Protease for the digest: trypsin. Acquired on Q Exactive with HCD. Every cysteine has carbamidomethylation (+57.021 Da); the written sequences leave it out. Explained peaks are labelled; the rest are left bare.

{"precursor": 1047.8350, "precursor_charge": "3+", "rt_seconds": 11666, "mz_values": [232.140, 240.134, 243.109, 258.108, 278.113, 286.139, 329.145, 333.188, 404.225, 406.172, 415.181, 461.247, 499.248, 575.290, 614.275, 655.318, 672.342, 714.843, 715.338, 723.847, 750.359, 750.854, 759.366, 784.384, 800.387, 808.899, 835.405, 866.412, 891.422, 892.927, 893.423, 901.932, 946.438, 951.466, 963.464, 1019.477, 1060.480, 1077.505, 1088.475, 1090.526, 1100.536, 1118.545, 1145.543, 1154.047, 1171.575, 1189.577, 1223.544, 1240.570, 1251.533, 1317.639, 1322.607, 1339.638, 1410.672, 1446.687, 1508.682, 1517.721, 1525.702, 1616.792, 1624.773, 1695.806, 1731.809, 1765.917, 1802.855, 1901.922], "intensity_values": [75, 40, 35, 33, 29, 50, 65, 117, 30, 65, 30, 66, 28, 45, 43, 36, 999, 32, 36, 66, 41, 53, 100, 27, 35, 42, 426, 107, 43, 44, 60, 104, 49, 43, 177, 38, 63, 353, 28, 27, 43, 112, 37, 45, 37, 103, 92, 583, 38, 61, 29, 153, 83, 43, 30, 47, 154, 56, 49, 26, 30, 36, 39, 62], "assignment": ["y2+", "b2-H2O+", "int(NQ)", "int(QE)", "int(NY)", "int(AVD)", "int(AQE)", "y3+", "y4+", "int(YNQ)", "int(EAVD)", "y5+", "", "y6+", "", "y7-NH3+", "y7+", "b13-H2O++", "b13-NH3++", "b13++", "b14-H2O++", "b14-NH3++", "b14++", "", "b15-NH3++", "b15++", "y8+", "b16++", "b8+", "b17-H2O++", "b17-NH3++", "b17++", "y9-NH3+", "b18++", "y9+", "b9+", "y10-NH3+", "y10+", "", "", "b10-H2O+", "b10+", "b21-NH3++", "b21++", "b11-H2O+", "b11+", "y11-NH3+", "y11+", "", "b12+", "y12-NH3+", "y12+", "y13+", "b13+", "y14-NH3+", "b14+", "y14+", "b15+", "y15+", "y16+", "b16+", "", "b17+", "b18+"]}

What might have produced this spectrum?
1. EKLAGNYDQVAQEAVDAVYNQYPNGATGR | very high, 99%

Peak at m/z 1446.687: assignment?
m/z 1446.687 is identified as b13+, representing the first 13 residues (EKLAGNYDQVAQE), charge 1+.

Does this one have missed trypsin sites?
Number missed: 1, directly after K2.

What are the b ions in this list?
b8, b9, b10, b11, b12, b13, b14, b15, b16, b17, b18 and b21.

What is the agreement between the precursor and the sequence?
Theoretical m/z = 1047.8339, thus error = +1.0 ppm.